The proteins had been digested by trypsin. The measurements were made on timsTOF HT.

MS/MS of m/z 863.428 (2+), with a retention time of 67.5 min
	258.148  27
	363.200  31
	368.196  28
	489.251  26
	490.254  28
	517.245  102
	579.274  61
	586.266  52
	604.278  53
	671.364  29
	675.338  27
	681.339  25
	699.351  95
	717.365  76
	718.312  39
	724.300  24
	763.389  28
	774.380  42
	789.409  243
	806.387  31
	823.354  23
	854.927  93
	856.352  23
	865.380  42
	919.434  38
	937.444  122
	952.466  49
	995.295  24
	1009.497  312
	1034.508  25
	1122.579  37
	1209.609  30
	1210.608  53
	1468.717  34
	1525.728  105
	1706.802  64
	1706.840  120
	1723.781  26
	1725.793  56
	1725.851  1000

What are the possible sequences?
SLGAGMSIGYPISETSR (confidence 0.99)

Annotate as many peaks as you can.
258.148 b3; 363.200 y3; 368.196 b5-18; 489.251 a6; 517.245 b6; 579.274 y5; 586.266 b7-18; 604.278 b7; 675.338 y6-17; 699.351 y13^2+; 717.365 b8; 774.380 b9; 789.409 y7; 854.927 p-17^2+; 919.434 b10-18; 937.444 b10; 952.466 y8; 1009.497 y9; 1034.508 b11; 1122.579 y10; 1209.609 y11; 1468.717 y14; 1525.728 y15; 1725.851 p